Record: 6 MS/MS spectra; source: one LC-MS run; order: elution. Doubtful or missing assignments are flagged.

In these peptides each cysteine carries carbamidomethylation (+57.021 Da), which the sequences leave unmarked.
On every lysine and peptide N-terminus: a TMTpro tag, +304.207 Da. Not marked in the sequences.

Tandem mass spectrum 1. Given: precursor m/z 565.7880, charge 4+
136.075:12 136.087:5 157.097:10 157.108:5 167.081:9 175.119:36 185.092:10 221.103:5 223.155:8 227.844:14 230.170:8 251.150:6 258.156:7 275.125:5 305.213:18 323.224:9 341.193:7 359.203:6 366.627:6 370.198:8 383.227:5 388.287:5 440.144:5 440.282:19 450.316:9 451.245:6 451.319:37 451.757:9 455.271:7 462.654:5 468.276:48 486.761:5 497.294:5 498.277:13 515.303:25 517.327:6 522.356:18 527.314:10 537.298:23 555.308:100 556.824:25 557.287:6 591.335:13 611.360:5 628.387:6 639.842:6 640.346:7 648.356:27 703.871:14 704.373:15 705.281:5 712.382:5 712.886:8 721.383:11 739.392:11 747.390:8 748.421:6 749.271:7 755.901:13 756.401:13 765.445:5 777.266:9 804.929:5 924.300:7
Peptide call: YSPSQNS(ph)PIHHIPSRR (secure)
Bonds covered: 9 of 15
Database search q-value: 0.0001
Order not shown by the fragments: P3-S4, Q5-S7, P8-I9, P13-R15
Fragment matches: [(136.08, "Imm-Y"), (157.10, "int SP-CO"), (157.11, "y1-H2O+"), (167.08, "int SP-H2O"), (175.12, "y1+"), (185.09, "int SP"), (223.16, "int IH-CO"), (251.15, "int IH"), (258.16, "y4++"), (275.13, "int HH"), (305.21, "cleaved tag"), (341.19, "int PSR"), (383.23, "y6++"), (440.28, "a1+"), (451.76, "y7++"), (468.28, "b1+"), (497.29, "y4-H2O+"), (498.28, "y4-NH3+"), (515.30, "y4+"), (527.31, "a2+"), (537.30, "b2-H2O+"), (555.31, "b2+"), (556.82, "y9++"), (591.34, "y10-H3PO4++"), (611.36, "y5-NH3+"), (628.39, "y5+"), (648.36, "y11-H3PO4++"), (712.38, "y12-H3PO4++"), (712.89, "y12-H3PO4++ isotope"), (721.38, "b4-H2O+"), (739.39, "b4+"), (748.42, "y6-NH3+"), (755.90, "y13-H3PO4++"), (756.40, "y13-H3PO4++ isotope"), (765.45, "y6+")]

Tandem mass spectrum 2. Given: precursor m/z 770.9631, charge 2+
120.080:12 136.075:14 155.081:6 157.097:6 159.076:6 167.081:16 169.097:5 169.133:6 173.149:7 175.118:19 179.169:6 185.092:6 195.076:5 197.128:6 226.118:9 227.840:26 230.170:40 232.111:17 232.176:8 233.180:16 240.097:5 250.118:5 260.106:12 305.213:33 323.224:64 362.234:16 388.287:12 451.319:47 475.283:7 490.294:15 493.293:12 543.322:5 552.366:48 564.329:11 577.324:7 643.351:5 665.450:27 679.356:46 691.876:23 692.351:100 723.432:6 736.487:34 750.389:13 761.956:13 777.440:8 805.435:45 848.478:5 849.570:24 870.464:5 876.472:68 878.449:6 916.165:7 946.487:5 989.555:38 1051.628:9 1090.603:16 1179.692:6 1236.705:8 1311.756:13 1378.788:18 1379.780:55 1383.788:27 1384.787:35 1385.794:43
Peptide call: GQSDIAITK (secure)
Bonds covered: 8 of 8
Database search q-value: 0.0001
Order not shown by the fragments: none
Fragment matches: [(305.21, "cleaved tag"), (362.23, "b1+"), (451.32, "y1+"), (490.29, "b2+"), (552.37, "y2+"), (577.32, "b3+"), (665.45, "y3+"), (692.35, "b4+"), (736.49, "y4+"), (761.96, "precursor-H2O++"), (777.44, "a5+"), (805.44, "b5+"), (848.48, "a6+"), (849.57, "y5+"), (876.47, "b6+"), (989.56, "b7+"), (1051.63, "y7+"), (1090.60, "b8+"), (1179.69, "y8+")]

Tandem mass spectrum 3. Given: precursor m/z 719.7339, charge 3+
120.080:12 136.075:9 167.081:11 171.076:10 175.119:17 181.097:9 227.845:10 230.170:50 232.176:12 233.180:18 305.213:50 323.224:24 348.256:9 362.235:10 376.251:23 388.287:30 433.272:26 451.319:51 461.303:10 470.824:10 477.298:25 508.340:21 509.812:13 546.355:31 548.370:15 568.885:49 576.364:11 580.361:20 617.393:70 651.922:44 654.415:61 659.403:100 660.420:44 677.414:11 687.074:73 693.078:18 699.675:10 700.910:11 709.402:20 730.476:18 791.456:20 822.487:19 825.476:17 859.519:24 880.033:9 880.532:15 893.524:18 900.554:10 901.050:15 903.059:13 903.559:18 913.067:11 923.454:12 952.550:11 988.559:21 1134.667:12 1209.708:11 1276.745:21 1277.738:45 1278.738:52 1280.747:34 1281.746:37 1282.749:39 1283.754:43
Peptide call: ATVT(ph)PS(ph)PVKGK (secure)
Bonds covered: 8 of 10
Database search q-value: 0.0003
Order not shown by the fragments: P5-S6, P7-V8
Fragment matches: [(305.21, "cleaved tag"), (348.26, "a1+"), (376.25, "b1+"), (451.32, "y1+"), (470.82, "y3++"), (477.30, "b2+"), (508.34, "y2+"), (548.37, "a3+"), (568.89, "y5++"), (576.36, "b3+"), (651.92, "y7-H3PO4++"), (659.40, "b4-H3PO4+"), (687.07, "precursor-H3PO4+++"), (700.91, "y7++"), (923.45, "b6-H3PO4+")]
Probable second peptide in the scan: GALALEEK, 2+, precursor 719.94. Ions: b2+ 433.27, b3+ 546.36, y2+ 580.36, b4+ 617.39, y3+ 709.40, b5+ 730.48, y4+ 822.49, b6+ 859.52, y5+ 893.52, b7+ 988.56

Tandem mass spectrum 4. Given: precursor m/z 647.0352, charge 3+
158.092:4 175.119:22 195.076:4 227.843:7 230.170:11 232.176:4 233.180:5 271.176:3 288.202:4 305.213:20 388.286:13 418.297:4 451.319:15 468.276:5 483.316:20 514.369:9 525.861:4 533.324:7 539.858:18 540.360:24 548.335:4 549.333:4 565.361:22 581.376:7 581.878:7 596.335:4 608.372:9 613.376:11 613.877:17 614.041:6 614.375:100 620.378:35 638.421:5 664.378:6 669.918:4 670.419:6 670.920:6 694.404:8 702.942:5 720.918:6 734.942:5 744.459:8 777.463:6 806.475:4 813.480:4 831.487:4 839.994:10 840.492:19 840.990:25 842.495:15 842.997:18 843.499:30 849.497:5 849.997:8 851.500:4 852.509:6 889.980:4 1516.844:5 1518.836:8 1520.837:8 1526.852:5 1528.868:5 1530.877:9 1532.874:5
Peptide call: YQKS(ph)TELLIR (secure)
Bonds covered: 6 of 9
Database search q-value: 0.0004
Order not shown by the fragments: K3-S4, T5-E6
Fragment matches: [(158.09, "y1-NH3+"), (175.12, "y1+"), (271.18, "y2-NH3+"), (288.20, "y2+"), (305.21, "cleaved tag"), (468.28, "b1+"), (514.37, "y4+"), (549.33, "b4-H3PO4++"), (596.34, "b2+"), (614.38, "precursor-H3PO4+++"), (664.38, "b6-H3PO4++"), (720.92, "b7-H3PO4++"), (744.46, "y6+"), (777.46, "b8-H3PO4++"), (813.48, "y7-H3PO4+")]

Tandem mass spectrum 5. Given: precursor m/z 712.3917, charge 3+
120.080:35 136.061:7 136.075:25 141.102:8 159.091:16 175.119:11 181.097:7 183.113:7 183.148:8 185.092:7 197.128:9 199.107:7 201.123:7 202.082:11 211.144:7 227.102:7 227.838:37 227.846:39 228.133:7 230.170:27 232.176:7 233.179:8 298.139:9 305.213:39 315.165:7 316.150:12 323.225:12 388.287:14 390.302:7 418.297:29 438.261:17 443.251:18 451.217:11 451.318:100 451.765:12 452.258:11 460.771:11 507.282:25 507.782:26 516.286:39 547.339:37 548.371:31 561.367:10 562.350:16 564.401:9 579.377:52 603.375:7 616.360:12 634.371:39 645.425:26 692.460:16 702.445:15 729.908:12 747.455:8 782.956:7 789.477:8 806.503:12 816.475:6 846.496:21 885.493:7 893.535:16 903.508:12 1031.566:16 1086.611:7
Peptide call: IESLS(ph)SQLSNLQK (favoured); or IESLSS(ph)QLSNLQK (outside chance)
Fragment matches, assuming the first: [(305.21, "cleaved tag"), (315.17, "int LSN"), (390.30, "a1+"), (418.30, "b1+"), (451.32, "y1+"), (547.34, "b2+"), (561.37, "y2-H2O+"), (562.35, "y2-NH3+"), (579.38, "y2+"), (616.36, "b3-H2O+"), (634.37, "b3+"), (692.46, "y3+"), (747.46, "b4+"), (789.48, "y4-NH3+"), (806.50, "y4+"), (816.48, "b5-H3PO4+"), (893.54, "y5+"), (903.51, "b6-H3PO4+"), (1031.57, "b7-H3PO4+")]

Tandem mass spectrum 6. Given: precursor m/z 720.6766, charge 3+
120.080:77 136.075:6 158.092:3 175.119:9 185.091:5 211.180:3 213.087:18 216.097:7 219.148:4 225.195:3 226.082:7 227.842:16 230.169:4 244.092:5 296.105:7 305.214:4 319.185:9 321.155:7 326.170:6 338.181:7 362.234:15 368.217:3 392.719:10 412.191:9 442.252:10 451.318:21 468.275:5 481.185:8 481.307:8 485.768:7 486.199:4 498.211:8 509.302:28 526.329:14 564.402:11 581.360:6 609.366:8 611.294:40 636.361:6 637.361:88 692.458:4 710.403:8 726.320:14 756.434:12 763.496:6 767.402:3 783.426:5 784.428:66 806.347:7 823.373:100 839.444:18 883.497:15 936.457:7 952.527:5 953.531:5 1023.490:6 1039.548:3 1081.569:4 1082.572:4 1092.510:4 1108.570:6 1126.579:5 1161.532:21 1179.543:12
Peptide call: GFQFVSS(ph)SLPDICYR (favoured); or GFQFVS(ph)SSLPDICYR (outside chance); or GFQFVSSS(ph)LPDICYR (outside chance)
Fragment matches, assuming the first: [(120.08, "Imm-F"), (136.08, "Imm-Y"), (158.09, "y1-NH3+"), (175.12, "y1+"), (185.09, "int PD-CO"), (213.09, "int PD"), (305.21, "cleaved tag"), (321.16, "y2-NH3+"), (326.17, "int LPD"), (338.18, "y2+"), (362.23, "b1+"), (412.19, "y6++"), (481.19, "y3-NH3+"), (481.31, "a2+"), (486.20, "int PDIC"), (498.21, "y3+"), (509.30, "b2+"), (609.37, "a3+"), (611.29, "y4+"), (637.36, "b3+"), (726.32, "y5+"), (756.43, "a4+"), (767.40, "b4-NH3+"), (784.43, "b4+"), (806.35, "y6-NH3+"), (823.37, "y6+"), (883.50, "b5+"), (936.46, "y7+"), (1023.49, "y8+"), (1039.55, "b7-H3PO4+"), (1092.51, "y9-H3PO4+"), (1126.58, "b8-H3PO4+"), (1179.54, "y10-H3PO4+")]
Probable second peptide in the scan: YIEELESQVAQLK, 3+, precursor 720.08. Ions: y1+ 451.32, y2+ 564.40, b2+ 581.36, y3+ 692.46, b3+ 710.40, y4+ 763.50, b4+ 839.44, b5+ 952.53, b6+ 1081.57

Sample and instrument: The origin of the sample is Homo sapiens. The sample: method: TMTpro 18-plex, Orbitrap HCD MS2. Digestion protease: trypsin. Fragment ions were generated by HCD.